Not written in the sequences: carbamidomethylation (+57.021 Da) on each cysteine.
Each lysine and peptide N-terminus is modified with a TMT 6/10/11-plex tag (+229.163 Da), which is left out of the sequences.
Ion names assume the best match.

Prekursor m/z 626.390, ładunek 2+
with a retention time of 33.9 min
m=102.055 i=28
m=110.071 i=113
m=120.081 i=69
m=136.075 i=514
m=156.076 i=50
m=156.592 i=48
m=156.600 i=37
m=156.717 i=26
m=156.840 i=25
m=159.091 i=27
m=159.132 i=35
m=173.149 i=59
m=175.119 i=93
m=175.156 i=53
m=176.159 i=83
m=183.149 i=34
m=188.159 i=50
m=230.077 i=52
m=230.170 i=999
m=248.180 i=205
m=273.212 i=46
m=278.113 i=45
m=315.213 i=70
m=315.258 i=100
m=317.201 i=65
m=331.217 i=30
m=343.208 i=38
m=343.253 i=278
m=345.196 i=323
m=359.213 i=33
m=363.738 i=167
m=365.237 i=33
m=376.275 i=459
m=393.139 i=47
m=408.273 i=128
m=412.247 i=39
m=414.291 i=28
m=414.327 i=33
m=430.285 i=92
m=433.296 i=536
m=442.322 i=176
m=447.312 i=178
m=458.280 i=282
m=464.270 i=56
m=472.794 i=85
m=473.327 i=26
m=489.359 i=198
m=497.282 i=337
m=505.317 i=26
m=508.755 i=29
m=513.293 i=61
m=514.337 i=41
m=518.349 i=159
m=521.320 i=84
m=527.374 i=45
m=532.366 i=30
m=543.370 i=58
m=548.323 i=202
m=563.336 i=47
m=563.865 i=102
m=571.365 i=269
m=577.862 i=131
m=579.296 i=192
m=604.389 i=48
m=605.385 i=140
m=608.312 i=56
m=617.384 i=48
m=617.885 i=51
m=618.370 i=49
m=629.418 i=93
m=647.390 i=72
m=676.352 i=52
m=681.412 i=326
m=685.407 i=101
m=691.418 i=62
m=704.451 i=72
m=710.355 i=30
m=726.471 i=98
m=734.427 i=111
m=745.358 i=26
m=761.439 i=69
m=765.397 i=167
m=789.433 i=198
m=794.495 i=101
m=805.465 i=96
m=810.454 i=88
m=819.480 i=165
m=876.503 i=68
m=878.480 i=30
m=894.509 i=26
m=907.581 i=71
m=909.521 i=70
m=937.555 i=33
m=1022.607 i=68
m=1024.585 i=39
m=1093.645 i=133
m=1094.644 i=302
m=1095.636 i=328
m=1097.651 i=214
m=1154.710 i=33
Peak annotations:
- 376.275: y1 +K
- 447.312: y2 +A
- 518.349: y3 +A
- 681.412: y4 +Y
- 794.495: y5 +I
- 907.581: y6 +L
- 345.196: b1 +D
- 458.280: b2 +L
- 571.365: b3 +I
- 734.427: b4 +Y
- 805.465: b5 +A
- 876.503: b6 +A
- 317.201: a1
- 430.285: a2
- 543.370: a3
- 617.384: precursor-H2O++
- 136.075: imm. Y
- 230.170: intact tag
- 617.885: precursor-H2O++ isotope
Candidates, best first:
- DLIYAAK (firm, 99%)
Formula: C53[13C]8H100N10[15N]2O15; Calculated monoisotopic mass: 1250.7640 Da; Share of listed intensity explained: 36%; Backbone bonds with an ion: 6 of 6

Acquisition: Sample species: Oceanidesulfovibrio marinus. Recorded for this sample: run type: fraction series; strain: CS1; material: cells. The proteins had been digested by trypsin. MS instrument: Q Exactive Plus | fragmentation: HCD.